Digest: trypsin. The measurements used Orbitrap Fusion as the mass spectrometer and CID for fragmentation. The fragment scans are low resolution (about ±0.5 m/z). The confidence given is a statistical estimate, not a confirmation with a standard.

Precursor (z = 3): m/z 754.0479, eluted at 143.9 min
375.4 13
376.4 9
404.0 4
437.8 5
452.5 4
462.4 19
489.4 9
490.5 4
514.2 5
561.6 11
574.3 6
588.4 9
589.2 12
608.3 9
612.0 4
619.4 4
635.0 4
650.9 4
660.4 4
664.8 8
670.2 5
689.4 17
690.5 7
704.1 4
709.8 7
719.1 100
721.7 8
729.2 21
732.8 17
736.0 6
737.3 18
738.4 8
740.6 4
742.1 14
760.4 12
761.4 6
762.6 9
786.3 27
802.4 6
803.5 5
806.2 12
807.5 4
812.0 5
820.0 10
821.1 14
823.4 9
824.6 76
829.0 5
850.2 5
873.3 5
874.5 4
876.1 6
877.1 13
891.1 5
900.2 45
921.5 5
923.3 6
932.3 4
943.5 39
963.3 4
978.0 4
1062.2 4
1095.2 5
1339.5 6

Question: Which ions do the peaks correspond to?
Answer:
y3	375.4
y4	462.4
b3	574.3
b9(2+)	612.0
b10-18(2+)	660.4
y6	689.4
y6 M+1	690.5
y13(2+)	719.1
b11-18(2+)	742.1
y7	760.4
y7 M+1	761.4
y14(2+)	762.6
b12(2+)	786.3
b5	824.6
b14-18(2+)	891.1
b14(2+)	900.2
b6	921.5
b15(2+)	943.5

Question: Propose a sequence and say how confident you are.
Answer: (tmt)-C(cam)IAYSPPFGDYAQVSSLR 99%

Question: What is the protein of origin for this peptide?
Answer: Ribonucleoprotein PTB-binding 2 (RAVER2, Q9HCJ3), residues 631 to 648.

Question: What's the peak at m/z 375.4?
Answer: The ion observed at m/z 375.4 is y3. It represents the last 3 residues (SLR), charge 1+.

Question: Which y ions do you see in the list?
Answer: y3, y4, y6, y7, y13 and y14.

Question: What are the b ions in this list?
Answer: b3, b5, b6, b9, b12, b14 and b15.